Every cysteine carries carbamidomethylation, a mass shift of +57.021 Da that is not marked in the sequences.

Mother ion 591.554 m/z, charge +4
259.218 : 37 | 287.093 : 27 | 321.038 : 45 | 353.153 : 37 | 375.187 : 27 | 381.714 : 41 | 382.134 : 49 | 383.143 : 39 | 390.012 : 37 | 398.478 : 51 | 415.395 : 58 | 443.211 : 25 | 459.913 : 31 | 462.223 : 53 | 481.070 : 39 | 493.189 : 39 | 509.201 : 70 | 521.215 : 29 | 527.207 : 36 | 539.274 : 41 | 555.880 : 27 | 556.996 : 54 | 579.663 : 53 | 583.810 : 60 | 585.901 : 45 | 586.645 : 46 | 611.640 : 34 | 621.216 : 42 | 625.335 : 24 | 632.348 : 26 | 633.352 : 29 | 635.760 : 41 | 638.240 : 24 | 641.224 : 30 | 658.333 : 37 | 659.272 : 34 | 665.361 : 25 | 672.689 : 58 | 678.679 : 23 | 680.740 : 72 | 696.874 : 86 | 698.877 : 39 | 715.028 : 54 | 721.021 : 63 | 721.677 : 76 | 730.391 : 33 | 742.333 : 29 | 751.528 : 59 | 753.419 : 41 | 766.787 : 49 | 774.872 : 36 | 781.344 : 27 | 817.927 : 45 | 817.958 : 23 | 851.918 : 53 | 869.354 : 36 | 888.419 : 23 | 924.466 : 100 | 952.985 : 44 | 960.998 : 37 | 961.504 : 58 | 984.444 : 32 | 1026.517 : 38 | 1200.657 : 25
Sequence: ALEEANTELEVKIRDWYQR [90%]
Mods: none; Molecular formula: C104H163N29O34; Intensity explained: 14%; Cleavages seen: 6 of 18; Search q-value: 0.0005; Protein: Keratin, type I cytoskeletal 17 (KRT17, Q04695); Location: 104-122; Measured neutral mass: 2362.187 Da; Residues whose order the peaks leave open: A1-E4, A5-T7, V11-I13, R14-R19
Peak annotations:
b4: 443.211
y6^2: 462.223
y9^2: 632.348
y10^2: 696.874
y11^2: 753.419
y12^2: 817.927
y15^2: 960.998
y15^2+i: 961.504

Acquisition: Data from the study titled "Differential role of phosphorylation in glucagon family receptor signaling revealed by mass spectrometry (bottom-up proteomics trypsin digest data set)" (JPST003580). Sample: Homo sapiens. Conditions of this sample: strain: FreeStyle 293-F; material: cells; treatment: vehicle (DMSO); time: 10 min. The digestion used trypsin.